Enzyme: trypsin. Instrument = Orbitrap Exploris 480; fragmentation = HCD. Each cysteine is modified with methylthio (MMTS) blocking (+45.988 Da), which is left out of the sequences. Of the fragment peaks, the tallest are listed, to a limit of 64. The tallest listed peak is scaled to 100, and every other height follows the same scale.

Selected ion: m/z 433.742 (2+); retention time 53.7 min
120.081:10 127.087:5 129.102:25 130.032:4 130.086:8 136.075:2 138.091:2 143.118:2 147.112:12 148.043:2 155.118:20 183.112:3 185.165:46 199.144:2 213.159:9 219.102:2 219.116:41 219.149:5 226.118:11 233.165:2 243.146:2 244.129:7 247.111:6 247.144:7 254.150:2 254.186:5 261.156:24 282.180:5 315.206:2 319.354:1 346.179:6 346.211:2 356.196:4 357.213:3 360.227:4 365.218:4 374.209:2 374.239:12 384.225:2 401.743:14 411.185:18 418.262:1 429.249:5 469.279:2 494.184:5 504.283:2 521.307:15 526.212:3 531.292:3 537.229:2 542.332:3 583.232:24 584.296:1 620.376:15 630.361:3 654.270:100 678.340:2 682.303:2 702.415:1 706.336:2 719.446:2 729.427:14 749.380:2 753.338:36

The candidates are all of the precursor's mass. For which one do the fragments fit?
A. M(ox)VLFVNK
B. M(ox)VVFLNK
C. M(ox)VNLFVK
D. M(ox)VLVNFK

M(ox)VVFLNK, labeled B.

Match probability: 0.99
Fragment matches: y1 +K 147.112 | y2 +N 261.156 | y3 +L 374.239 | y4 +F 521.307 | y5 +V 620.376 | y6 +V 719.446 | y6 2+ 360.227 | b2 +M(ox)V 247.111 | b3 +V 346.179 | y1-H2O 129.102 | y1-NH3 130.086 | y2-H2O 243.146 | y2-NH3 244.129 | y3-NH3 357.213 | y4-NH3 504.283 | y6-NH3 702.415 | b2-CH4SO 183.112 | b3-CH4SO 282.180 | b4-CH4SO 429.249 | b5-CH4SO 542.332 | a2 219.116 | prec-CH4SO 2+ 401.743 | int(VVF) 346.211 | imm(F) 120.081